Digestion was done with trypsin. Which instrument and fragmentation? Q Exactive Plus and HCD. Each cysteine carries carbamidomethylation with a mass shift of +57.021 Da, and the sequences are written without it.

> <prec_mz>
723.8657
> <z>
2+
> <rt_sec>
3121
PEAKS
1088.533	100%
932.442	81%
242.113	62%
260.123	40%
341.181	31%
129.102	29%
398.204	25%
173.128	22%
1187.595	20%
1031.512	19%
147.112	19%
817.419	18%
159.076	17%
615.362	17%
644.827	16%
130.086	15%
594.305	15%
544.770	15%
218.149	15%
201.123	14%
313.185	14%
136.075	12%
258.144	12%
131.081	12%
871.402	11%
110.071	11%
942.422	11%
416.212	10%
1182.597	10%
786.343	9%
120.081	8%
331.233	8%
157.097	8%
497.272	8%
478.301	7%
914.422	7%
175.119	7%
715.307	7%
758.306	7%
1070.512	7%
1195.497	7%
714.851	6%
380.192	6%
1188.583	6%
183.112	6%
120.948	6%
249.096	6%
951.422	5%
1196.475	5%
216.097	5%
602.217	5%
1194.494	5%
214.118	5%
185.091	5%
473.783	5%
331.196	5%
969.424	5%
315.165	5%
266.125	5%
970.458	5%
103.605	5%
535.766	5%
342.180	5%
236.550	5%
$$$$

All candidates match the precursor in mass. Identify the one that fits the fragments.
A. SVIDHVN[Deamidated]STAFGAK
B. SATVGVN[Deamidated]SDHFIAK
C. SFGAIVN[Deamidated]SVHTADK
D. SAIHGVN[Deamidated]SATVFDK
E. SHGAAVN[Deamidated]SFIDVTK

Final answer: B, SATVGVN[Deamidated]SDHFIAK. For the b and y ions, the match counts are 3 for A, 17 for B, 1 for C, 3 for D and 1 for E.

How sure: high, 99%
Peaks accounted for: Imm-H = 110.071, Imm-F = 120.081, y1-H2O = 129.102, y1-NH3 = 130.086, a2 = 131.081, y1 = 147.112, internal VG = 157.097, b2 = 159.076, y2-NH3 = 201.123, y2 = 218.149, b3-H2O = 242.113, internal TVG = 258.144, b3 = 260.123, y3 = 331.233, b4-H2O = 341.181, b5-H2O = 398.204, b5 = 416.212, y4 = 478.301, b6-H2O = 497.272, y10-H2O²⁺ = 535.766, y10²⁺ = 544.770, y11²⁺ = 594.305, y5 = 615.362, y12²⁺ = 644.827, precursor-H2O²⁺ = 714.851, y7 = 817.419, y8 = 932.442, b10-H2O = 951.422, b10 = 969.424, y9 = 1031.512, y10 = 1088.533, y11 = 1187.595